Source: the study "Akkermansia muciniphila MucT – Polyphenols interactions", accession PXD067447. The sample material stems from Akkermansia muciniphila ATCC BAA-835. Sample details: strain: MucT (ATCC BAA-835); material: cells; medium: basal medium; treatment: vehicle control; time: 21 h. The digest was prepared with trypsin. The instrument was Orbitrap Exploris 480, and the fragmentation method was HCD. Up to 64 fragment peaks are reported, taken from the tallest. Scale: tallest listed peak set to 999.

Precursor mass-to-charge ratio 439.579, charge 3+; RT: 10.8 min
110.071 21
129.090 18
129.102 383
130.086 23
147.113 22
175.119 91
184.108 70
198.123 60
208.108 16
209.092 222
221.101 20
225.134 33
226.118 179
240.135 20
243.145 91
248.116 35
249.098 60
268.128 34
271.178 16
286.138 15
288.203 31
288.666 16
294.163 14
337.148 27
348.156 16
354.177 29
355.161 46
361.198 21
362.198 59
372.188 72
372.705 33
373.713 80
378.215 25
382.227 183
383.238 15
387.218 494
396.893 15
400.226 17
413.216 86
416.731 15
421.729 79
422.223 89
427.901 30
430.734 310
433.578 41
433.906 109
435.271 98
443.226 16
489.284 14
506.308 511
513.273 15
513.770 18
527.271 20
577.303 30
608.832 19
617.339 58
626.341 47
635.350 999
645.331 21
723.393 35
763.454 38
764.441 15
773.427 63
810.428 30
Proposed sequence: QHLKSPWGHVK (90%)
Monoisotopic mass: 1315.7149 Da; Bond coverage: 6 of 10; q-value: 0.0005; Taxon: Akkermansia muciniphila; Order not shown by the fragments: H2-K4, W7-G8, H9-V10
What each peak is:
- 110.071: imm H
- 129.102: y1-18
- 130.086: y1-17
- 147.113: y1
- 248.116: b2-18
- 249.098: b2-17
- 288.666: b5-18^2
- 361.198: b3-18
- 362.198: y6^2
- 383.238: y3
- 396.893: y10^3
- 433.578: prec-18^3
- 433.906: prec-17^3
- 489.284: b4-18
- 527.271: b9-18^2
- 577.303: b5-17
- 626.341: y5
- 723.393: y6
- 810.428: y7
Probably co-isolated: NKEAFIR [z=2] - y1 175.119, b2 243.145, y2 288.203, b3 372.188, y3 435.271, b4 443.226, y4 506.308, y5 635.350